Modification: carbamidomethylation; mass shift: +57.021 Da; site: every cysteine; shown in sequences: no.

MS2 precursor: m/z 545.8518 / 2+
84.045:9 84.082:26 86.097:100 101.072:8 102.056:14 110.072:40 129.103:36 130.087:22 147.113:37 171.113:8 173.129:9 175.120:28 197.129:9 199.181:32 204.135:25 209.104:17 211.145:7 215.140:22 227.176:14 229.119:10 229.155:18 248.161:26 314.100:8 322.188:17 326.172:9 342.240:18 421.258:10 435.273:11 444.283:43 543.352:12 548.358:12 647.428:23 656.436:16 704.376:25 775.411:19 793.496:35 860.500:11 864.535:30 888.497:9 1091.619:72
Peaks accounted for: 147.113 (y1 +K), 248.161 (y2 +T), 444.283 (y4 +PV), 543.352 (y5 +V), 656.436 (y6 +L), 793.496 (y7 +H), 864.535 (y8 +A), 227.176 (b2 +LI), 435.273 (b4 +AH), 548.358 (b5 +L), 647.428 (b6 +V), 129.103 (y1-H2O), 130.087 (y1-NH3), 199.181 (a2), 197.129 (internal-VP), 209.104 (internal-AH), 322.188 (internal-IAH), 421.258 (internal-AHLV), 84.082 (immonium K-NH3), 86.097 (immonium L/I), 110.072 (immonium H)
Suggested sequence: LIAHLVPVTK
Estimated probability: 0.99
Precursor error: -1.8 ppm | Explained intensity: 63% | Cleavages seen: 7 of 9 | From protein: Tyrocidine synthase 3 (tycC3, A0ABY3YY77) | Position in protein: 2964-2973 | Measured neutral mass: 1089.689 Da

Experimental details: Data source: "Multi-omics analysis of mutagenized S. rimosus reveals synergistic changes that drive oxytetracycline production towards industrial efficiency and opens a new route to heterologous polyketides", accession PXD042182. The sample analysed here came from Streptomyces rimosus subsp. rimosus. Recorded for this sample: material: cells. Proteins were cut into peptides with trypsin. The peptides were measured on Q Exactive HF. Charge deconvolution was applied to those fragments whose charge was readable.